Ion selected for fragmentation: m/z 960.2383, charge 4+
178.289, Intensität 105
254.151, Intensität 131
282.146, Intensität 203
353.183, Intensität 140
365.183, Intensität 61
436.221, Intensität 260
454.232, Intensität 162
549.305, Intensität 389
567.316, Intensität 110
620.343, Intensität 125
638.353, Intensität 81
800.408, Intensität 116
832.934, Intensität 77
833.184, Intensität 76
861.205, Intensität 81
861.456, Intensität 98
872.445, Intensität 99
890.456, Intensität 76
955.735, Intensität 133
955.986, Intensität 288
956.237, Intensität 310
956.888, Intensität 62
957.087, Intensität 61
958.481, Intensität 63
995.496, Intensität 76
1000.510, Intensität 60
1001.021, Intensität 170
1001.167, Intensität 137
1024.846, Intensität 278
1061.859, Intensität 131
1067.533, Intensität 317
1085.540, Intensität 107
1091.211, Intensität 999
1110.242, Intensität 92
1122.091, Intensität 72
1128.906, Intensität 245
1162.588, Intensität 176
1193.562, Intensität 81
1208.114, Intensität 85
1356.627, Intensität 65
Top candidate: N(-nh3)ALATIAQAQEESLGDNKPADDLLNLEGVDRDLAFK, 40% / other, 60%
Assignments: 1091.21: y30(3+) | 549.31: b6-H2O | 1067.53: y29(3+) | 956.24: precursor-NH3(4+) M+1 | 955.99: precursor-NH3(4+) | 1024.85: y28(3+) | 436.22: b5-H2O | 1128.91: y31(3+) | 282.15: b3 | 1162.59: y32(3+) | 1001.02: y18(2+) | 454.23: b5 | 353.18: b4 | 1001.17: y27(3+) | 955.74: precursor-H2O(4+) | 254.15: a3 | 620.34: b7-H2O | 567.32: b6 | 872.45: y24(3+) | 1208.11: y22(2+) | 638.35: b7 | 1122.09: y20(2+) | 958.48: y26(3+)

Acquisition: The sample was obtained from Escherichia coli. Sample conditions: fraction: peptide SEC fraction 5. Proteolysis was carried out with trypsin. Instrument: Orbitrap Fusion Lumos; fragmentation: HCD.